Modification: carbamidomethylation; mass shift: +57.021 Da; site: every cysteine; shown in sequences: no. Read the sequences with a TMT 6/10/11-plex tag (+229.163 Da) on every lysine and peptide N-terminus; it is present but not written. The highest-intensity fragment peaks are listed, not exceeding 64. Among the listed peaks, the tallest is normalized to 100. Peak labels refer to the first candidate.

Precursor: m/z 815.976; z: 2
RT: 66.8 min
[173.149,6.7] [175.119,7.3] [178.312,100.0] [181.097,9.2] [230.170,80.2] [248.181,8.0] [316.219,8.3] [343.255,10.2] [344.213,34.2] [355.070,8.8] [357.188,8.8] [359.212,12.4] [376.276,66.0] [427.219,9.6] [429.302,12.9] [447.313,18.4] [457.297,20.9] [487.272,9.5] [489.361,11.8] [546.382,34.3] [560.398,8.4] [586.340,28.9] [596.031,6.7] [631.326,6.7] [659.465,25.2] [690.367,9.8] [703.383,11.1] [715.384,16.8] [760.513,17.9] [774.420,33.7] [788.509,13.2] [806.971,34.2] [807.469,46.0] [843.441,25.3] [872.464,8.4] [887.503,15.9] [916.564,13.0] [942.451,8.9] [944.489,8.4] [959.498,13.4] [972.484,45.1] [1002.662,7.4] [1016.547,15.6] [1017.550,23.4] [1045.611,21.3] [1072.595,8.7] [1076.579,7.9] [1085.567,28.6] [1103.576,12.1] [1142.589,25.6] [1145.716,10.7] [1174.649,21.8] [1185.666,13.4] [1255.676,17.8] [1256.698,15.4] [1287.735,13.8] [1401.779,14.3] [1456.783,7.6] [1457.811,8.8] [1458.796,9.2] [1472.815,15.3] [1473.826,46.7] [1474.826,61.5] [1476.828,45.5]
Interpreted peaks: 230.170 = intact tag; 316.219 = a1; 344.213 = b1; 376.276 = y1; 429.302 = a2; 457.297 = b2; 489.361 = y2; 546.382 = y3; 586.340 = b3; 659.465 = y4; 715.384 = b4; 788.509 = y5; 806.971 = prec-H2O(2+); 807.469 = prec-NH3(2+); 843.441 = b5; 916.564 = y6; 944.489 = a6; 972.484 = b6; 1045.611 = y7; 1085.567 = b7; 1142.589 = b8; 1174.649 = y8; 1255.676 = b9; 1287.735 = y9
Proposed sequence: NLEEQELGLK
Conf.: firm
Alternative assignments: -
Chemical formula: C66[13C]8H125N15[15N]2O23
Calculated monoisotopic mass: 1629.9343 Da
Intensity explained: 49%
Cleavages seen: 9 of 9
Precursor neutral mass: 1629.937 Da
Residues whose order the peaks leave open: none
Probable co-eluting peptide: EQGSQLSLLAK [z=2] - 447.313 = y2; 487.272 = b2; 560.398 = y3; 631.326 = b4; 760.513 = y5; 872.464 = b6; 959.498 = b7; 1145.716 = y9; 1185.666 = b9; 1256.698 = b10

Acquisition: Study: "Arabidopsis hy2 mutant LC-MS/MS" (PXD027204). Taxonomy: Arabidopsis thaliana. Experimental condition: strain: Col-4; material: seedlings; genotype: wild type; medium: half-strength Murashige and Skoog, 1% sucrose, agar; fraction: 5. The enzyme used for digestion was trypsin. MS/MS on Orbitrap Fusion Lumos, fragmentation by HCD.